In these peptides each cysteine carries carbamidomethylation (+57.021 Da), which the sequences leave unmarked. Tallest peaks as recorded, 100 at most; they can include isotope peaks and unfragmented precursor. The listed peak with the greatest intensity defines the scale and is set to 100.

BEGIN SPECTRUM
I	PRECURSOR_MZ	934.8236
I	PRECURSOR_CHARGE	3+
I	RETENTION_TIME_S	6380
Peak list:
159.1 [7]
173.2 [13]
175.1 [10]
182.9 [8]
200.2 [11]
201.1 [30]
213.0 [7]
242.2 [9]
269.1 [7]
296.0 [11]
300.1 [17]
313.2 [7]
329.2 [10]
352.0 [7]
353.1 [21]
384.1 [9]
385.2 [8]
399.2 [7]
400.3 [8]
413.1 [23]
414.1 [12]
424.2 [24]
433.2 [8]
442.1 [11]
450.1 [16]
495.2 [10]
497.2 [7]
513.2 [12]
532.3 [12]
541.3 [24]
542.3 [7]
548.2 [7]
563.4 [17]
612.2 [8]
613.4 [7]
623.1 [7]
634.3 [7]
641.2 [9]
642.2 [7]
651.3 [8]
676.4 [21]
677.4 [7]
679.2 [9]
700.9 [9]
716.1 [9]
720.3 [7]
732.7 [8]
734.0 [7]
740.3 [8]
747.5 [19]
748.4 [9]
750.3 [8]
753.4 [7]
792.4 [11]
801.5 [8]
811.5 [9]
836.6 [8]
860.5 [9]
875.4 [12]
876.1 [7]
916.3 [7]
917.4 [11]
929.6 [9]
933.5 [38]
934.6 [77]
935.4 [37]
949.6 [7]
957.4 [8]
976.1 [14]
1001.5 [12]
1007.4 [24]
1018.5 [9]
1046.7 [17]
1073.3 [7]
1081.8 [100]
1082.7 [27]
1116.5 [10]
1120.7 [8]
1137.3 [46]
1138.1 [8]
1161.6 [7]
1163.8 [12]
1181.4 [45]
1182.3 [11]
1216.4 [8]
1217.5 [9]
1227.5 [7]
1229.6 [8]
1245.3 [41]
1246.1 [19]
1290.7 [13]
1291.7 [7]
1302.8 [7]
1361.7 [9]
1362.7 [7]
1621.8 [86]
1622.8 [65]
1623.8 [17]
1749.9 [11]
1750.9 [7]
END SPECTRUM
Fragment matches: immonium W (159.1) | a2 (173.2) | y1 (175.1) | b2-H2O (182.9) | b2 (201.1) | b3-H2O (296.0) | b4-H2O (353.1) | b5-H2O (424.2) | y3-NH3 (433.2) | b5 (442.1) | y3 (450.1) | b6-H2O (495.2) | b6 (513.2) | y4 (563.4) | b7 (641.2) | y5 (676.4) | y5 isotope (677.4) | b8-H2O (720.3) | y6 (747.5) | y6 isotope (748.4) | y13²⁺ or y21³⁺ (811.5) | y14²⁺ (875.4) | y8 (1046.7) | y18²⁺ (1081.8) | b21²⁺ (1120.7) | y9 (1161.6) | y20²⁺ (1181.4) | y21²⁺ (1216.4) | y22²⁺ (1245.3) | y10 (1290.7) | y10 isotope (1291.7) | y11 (1361.7) | y11 isotope (1362.7) | y13 (1621.8) | y13 isotope (1622.8) | y14 (1749.9) | y14 isotope (1750.9)
Putative IDs:
* EALGAAQPDSLKPYAEDIWALLFQR | 0.99
Explained intensity: 48%
Bond coverage: 17 of 24
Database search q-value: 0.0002
Protein match: Cullin-associated NEDD8-dissociated protein 2 (CAND2, O75155)
Protein positions: 920-944
Protein's organism: Homo sapiens
Order not fixed by the main ion series: E1-A2, P8-L11, P13-Y14, I18-W19, F23-Q24

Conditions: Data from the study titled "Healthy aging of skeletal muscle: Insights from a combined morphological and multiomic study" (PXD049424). The origin of the sample is Homo sapiens. Label-free proteomic profiling of healthy human skeletal muscle biopsies from two groups, to describe molecular differences in muscle under physiological conditions. The proteomes of the two groups were compared as part of a combined morphological, transcriptomic and proteomic study. Recorded for this sample: material: skeletal muscle biopsy; clinical group: healthy (no neuromuscular disorder); extract: whole tissue protein lysate, tryptic digest. The digestion used trypsin. These are HCD spectra acquired on Orbitrap Fusion Lumos. Fragments were measured at unit resolution, so match them within 0.5 m/z.